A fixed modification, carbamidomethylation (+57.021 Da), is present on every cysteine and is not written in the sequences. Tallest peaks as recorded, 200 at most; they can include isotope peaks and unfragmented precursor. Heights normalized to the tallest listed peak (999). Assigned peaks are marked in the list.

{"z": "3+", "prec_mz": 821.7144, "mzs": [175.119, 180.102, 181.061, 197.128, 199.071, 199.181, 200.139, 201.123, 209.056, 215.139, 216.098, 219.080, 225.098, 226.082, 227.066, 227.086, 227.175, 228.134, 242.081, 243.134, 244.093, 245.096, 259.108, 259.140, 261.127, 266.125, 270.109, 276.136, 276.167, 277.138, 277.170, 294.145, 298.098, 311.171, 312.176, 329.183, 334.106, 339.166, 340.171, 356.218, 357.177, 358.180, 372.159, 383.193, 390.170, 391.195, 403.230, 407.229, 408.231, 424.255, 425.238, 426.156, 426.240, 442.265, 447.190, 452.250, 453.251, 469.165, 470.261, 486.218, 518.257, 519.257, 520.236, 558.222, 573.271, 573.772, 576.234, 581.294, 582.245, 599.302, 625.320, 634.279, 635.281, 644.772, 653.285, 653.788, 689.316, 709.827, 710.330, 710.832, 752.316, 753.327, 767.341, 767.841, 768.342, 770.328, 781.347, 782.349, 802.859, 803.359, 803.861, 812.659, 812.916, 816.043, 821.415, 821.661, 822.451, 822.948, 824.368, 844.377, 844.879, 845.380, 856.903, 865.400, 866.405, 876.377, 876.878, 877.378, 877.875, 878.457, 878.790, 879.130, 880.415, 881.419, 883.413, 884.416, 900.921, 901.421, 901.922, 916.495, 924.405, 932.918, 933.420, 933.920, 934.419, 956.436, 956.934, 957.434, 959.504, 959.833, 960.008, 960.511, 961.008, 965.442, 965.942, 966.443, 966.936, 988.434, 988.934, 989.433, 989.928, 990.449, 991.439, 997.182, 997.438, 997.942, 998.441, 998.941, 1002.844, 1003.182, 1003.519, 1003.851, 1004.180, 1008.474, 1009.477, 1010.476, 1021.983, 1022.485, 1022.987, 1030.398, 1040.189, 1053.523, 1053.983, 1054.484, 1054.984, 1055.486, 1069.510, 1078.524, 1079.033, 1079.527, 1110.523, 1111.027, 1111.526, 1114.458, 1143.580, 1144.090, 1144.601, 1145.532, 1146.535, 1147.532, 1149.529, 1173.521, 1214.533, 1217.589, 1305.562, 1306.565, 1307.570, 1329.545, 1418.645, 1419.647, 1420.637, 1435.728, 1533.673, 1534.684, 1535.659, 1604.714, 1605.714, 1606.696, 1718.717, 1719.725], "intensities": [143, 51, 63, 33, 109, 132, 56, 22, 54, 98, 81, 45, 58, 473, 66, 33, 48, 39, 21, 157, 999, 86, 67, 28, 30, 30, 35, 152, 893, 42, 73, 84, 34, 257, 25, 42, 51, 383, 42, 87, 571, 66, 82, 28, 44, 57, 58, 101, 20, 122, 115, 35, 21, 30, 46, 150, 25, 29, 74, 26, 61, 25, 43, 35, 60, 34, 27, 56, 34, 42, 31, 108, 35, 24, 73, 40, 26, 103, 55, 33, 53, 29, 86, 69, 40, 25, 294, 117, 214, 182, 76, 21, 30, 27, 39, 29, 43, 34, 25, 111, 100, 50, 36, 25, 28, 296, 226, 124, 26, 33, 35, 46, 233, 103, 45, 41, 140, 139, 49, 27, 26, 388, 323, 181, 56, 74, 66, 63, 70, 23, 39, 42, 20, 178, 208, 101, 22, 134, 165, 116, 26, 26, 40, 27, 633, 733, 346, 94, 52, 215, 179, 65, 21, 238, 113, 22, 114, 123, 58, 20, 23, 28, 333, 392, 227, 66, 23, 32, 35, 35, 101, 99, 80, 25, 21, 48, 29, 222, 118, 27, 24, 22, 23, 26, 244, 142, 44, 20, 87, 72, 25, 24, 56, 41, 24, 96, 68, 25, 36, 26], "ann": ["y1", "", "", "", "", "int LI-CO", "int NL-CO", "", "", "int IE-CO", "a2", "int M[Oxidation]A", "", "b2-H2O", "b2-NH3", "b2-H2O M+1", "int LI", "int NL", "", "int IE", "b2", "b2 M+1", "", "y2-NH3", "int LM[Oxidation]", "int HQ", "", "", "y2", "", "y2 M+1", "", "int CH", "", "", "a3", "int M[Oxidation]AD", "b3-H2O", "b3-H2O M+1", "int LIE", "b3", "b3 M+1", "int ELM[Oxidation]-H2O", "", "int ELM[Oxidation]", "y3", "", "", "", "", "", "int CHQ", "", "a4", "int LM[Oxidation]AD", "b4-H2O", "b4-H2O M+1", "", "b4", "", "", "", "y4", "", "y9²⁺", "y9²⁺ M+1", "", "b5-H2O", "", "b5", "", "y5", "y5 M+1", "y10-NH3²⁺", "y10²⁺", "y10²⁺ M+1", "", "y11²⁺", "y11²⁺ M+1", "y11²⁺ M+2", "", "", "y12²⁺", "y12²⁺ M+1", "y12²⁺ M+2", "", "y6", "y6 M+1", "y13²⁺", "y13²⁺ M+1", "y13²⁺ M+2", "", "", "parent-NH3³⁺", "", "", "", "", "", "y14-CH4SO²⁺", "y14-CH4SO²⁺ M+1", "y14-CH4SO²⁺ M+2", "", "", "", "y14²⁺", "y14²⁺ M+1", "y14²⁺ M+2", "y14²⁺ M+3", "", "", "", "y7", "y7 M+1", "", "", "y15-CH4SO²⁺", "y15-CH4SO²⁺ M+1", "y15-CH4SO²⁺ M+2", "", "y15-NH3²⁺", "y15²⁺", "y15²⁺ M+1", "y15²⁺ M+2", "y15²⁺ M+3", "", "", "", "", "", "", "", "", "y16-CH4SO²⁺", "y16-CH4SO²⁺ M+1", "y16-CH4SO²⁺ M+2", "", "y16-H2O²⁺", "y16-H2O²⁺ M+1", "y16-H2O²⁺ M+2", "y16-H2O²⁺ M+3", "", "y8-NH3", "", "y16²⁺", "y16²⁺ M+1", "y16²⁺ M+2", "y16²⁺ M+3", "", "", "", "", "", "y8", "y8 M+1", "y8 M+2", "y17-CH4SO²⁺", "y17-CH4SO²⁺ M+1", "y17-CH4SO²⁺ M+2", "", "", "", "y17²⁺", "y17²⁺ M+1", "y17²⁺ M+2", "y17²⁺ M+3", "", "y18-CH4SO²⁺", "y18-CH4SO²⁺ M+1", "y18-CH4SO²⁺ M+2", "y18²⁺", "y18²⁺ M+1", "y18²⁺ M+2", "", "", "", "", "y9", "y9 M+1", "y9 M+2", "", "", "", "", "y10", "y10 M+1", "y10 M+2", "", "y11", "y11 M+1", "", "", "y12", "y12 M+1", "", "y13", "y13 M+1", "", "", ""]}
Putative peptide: ENLIELM[Oxidation]ADICHQVFNEDTR (confidence 0.99)
Theoretical neutral mass: 2462.1206 Da; Precursor mass error: +0.3 ppm; Cleavages seen: 18 of 19; Protein match: Serine-protein kinase ATM (ATM, Q13315); Position in protein: 343-362; Neutral mass: 2462.121 Da

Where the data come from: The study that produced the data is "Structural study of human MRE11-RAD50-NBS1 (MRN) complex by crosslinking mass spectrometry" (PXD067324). The sample comes from Homo sapiens. Experimental condition: material: purified recombinant MRN complex with ATM and DNA; strain: Expi293F (expression host); treatment: BS3 crosslinking with 80 bp dsDNA, ATP and ATM; extract: in-gel trypsin digest. The protein sample was treated with trypsin for digestion. For these measurements the instrument was Orbitrap Exploris 480. Fragments with a clear isotope pattern were recalculated as singly charged ions.